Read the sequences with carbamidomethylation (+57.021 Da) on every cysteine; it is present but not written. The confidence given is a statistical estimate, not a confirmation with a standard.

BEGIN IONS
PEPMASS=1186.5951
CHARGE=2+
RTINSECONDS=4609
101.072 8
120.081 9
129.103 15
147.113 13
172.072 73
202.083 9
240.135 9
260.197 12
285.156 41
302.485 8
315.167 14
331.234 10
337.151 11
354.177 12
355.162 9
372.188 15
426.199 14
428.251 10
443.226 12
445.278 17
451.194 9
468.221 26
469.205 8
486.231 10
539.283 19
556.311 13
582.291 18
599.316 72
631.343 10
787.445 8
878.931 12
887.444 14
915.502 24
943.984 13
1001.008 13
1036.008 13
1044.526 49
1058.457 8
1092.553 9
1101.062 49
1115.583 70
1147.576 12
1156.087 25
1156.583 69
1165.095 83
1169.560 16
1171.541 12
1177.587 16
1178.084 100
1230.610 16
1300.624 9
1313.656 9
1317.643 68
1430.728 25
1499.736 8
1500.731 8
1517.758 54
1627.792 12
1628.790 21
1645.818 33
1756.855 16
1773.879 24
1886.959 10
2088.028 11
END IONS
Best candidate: (+43.01)-QISNLQQSISDAEQRGENALK
Certainty: 0.90
Monoisotopic mass: 2371.1728 Da | Mass error: +1.2 ppm | Backbone bonds with an ion: 18 of 20 | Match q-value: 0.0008 | Precursor neutral mass: 2371.176 Da | Order not shown by the fragments: A12-E13, G16-E17
Labelled peaks:
- 101.072: imm(Q)
- 129.103: y1-H2O
- 147.113: y1
- 172.072: b1
- 202.083: SN internal
- 260.197: y2
- 285.156: b2
- 315.167: ISN internal
- 331.234: y3
- 354.177: b3-H2O
- 355.162: b3-NH3
- 372.188: b3
- 428.251: y4-NH3
- 443.226: SNLQ internal
- 445.278: y4
- 468.221: b4-H2O
- 469.205: b4-NH3
- 486.231: b4
- 556.311: y5-H2O
- 582.291: b5-NH3
- 599.316: b5
- 631.343: y6
- 787.445: y7
- 878.931: y16-NH3 2+
- 887.444: y16 2+
- 915.502: y8
- 943.984: y17 2+
- 1001.008: y18 2+
- 1036.008: y19-NH3 2+
- 1092.553: y20-NH3 2+
- 1101.062: y20 2+
- 1115.583: y10
- 1177.587: precursor-H2O 2+
- 1178.084: precursor-NH3 2+
- 1230.610: y11
- 1300.624: y12-NH3
- 1317.643: y12
- 1430.728: y13
- 1499.736: y14-H2O
- 1500.731: y14-NH3
- 1517.758: y14
- 1628.790: y15-NH3
- 1645.818: y15
- 1756.855: y16-NH3
- 1773.879: y16
- 1886.959: y17
- 2088.028: y19

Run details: The specimen is from Homo sapiens. Conditions of this sample: material: skin epidermis. Protease for the digest: trypsin. Setup: Q Exactive, HCD.